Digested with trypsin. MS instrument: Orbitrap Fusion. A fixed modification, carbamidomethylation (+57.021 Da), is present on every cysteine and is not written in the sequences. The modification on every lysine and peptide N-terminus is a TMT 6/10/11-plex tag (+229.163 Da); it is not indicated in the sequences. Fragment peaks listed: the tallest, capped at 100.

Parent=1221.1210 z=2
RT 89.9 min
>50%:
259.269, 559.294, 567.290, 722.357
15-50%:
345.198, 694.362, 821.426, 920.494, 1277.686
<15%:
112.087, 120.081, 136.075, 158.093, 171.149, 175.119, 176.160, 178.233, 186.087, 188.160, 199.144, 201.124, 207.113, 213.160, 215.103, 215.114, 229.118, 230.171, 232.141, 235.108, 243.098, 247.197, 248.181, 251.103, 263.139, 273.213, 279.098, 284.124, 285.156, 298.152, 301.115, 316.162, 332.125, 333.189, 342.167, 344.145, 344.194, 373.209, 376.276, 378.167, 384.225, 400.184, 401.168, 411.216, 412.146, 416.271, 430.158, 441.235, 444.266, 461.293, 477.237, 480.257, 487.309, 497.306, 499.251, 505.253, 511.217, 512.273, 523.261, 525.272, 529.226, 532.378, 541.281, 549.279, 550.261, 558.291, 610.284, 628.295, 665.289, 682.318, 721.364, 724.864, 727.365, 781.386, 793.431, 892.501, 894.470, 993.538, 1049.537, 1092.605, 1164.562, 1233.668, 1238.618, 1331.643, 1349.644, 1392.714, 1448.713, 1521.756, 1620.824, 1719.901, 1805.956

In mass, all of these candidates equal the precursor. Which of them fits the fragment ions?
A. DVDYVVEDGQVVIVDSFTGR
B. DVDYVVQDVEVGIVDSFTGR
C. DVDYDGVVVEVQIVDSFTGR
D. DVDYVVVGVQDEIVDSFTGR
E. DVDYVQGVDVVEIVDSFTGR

The answer is DVDYVVEDGQVVIVDSFTGR, option A. Matches among the b and y ions: 25 for A, 17 for B, 13 for C, 17 for D and 15 for E.

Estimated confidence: very high
Matched peaks: 559.294 -> b3 | 567.290 -> y5 | 722.357 -> b4 | 821.426 -> b5 | 345.198 -> b1 | 1277.686 -> y12 | 920.494 -> b6 | 694.362 -> a4 | 230.171 -> whole tag | 793.431 -> a5 | 1164.562 -> b8 | 416.271 -> a2 | 1049.537 -> b7 | 444.266 -> b2 | 175.119 -> y1 | 1349.644 -> b10 | 1521.756 -> y14 | 993.538 -> y9 | 781.386 -> y7 | 682.318 -> y6 | 1392.714 -> y13 | 894.470 -> y8 | 1092.605 -> y10 | 136.075 -> Y immonium | 1620.824 -> y15 | 158.093 -> y1-NH3 | 316.162 -> y3-NH3 | 301.115 -> int. DGQ | 549.279 -> y5-H2O | 232.141 -> y2 | 378.167 -> int. VDY | 333.189 -> y3 | 400.184 -> int. DGQV | 480.257 -> y4 | 215.114 -> y2-NH3 | 186.087 -> int. GQ | 215.103 -> int. VD | 665.289 -> y6-NH3 | 285.156 -> int. GQV | 430.158 -> int. EDGQ | 120.081 -> F immonium | 213.160 -> int. VI | 1719.901 -> y16 | 1448.713 -> b11 | 279.098 -> int. DY | 207.113 -> int. SF-CO | 384.225 -> int. GQVV | 201.124 -> int. VE-CO | 550.261 -> y5-NH3 | 199.144 -> int. VV | 892.501 -> a6 | 263.139 -> int. YV | 112.087 -> R-NH3 immonium | 235.108 -> int. SF | 344.145 -> int. VED | 251.103 -> int. DY-CO | 541.281 -> b3-H2O | 477.237 -> int. VDYV | 171.149 -> int. VV-CO | 229.118 -> int. VE | 1331.643 -> b10-H2O | 401.168 -> int. VEDG